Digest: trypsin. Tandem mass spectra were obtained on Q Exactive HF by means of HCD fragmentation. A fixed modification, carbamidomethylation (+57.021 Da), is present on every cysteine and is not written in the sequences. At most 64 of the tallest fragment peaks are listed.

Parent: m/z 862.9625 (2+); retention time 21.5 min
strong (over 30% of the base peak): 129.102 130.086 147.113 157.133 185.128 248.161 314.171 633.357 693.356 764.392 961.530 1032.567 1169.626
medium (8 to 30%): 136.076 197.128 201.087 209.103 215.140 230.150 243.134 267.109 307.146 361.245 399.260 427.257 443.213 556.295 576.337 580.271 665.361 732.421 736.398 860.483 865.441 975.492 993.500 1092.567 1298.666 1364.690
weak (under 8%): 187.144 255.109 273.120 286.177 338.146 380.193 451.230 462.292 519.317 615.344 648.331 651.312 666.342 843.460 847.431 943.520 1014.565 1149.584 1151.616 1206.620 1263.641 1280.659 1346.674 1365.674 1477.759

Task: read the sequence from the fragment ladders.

The precursor at m/z 862.9625, charge 2+, has a neutral mass of 1723.910 Da.

Here is the y series, read from the C-terminus and starting from water plus a proton (19.018):
y1 147.113: +128.095 = K
y2 248.161: +101.048 = T
y3 361.245: +113.084 = L/I
y4 462.292: +101.047 = T
y5 519.317: +57.025 = G
y6 576.337: +57.020 = G
y7 633.357: +57.020 = G
y8 732.421: +99.064 = V
y9 860.483: +128.062 = Q
y10 961.530: +101.047 = T
y11 1032.567: +71.037 = A
y12 1169.626: +137.059 = H
y13 1298.666: +129.040 = E
Interval from the last y ion to the full peptide (MH+): 426.25 = a gap that this step does not resolve

Reading from the N-terminal end, the b series starts at a proton (1.007):
b2 185.128: +184.121 = perhaps A + L/I (order unknown)
b3 314.171: +129.043 = E
b4 427.257: +113.086 = L/I
b5 556.295: +129.038 = E
b6 693.356: +137.061 = H
b7 764.392: +71.036 = A
b8 865.441: +101.049 = T
b9 993.500: +128.059 = Q
b10 1092.567: +99.067 = V
b11 1149.584: +57.017 = G
b12 1206.620: +57.036 = G
b13 1263.641: +57.021 = G
b14 1364.690: +101.049 = T
b15 1477.759: +113.069 = L/I
Last b ion to MH+ minus water: 229.15 = perhaps K + T (order unknown)

The steps fix <gap 184.121>ELEHATQVGGGTLTK, where a mass stands for residues that they leave open. L = Leu or Ile.

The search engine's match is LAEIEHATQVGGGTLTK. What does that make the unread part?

184.121 = LA (calculated 184.121)
Total: 1723.910 Da calculated, 1723.910 Da from the precursor.

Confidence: high, 99%
Peak assignments: 129.102 (y1-H2O); 130.086 (y1-NH3); 147.113 (y1); 157.133 (a2); 185.128 (b2); 187.144 (internal-TL-CO); 197.128 (internal-TL-H2O); 201.087 (internal-AE); 209.103 (internal-HA); 215.140 (internal-TL); 230.150 (y2-H2O); 243.134 (internal-EI); 248.161 (y2); 267.109 (internal-EH); 273.120 (internal-GGGT); 286.177 (a3); 314.171 (b3); 338.146 (internal-EHA); 361.245 (y3); 380.193 (internal-IEH); 399.260 (a4); 427.257 (b4); 443.213 (internal-AEIE); 451.230 (internal-IEHA); 462.292 (y4); 519.317 (y5); 556.295 (b5); 576.337 (y6); 615.344 (y7-H2O); 633.357 (y7); 665.361 (a6); 693.356 (b6); 732.421 (y8); 736.398 (a7); 764.392 (b7); 843.460 (y9-NH3); 847.431 (b8-H2O); 860.483 (y9); 865.441 (b8); 943.520 (y10-H2O); 961.530 (y10); 975.492 (b9-H2O); 993.500 (b9); 1014.565 (y11-H2O); 1032.567 (y11); 1092.567 (b10); 1149.584 (b11); 1151.616 (y12-H2O); 1169.626 (y12); 1206.620 (b12); 1263.641 (b13); 1280.659 (y13-H2O); 1298.666 (y13); 1346.674 (b14-H2O); 1364.690 (b14); 1477.759 (b15)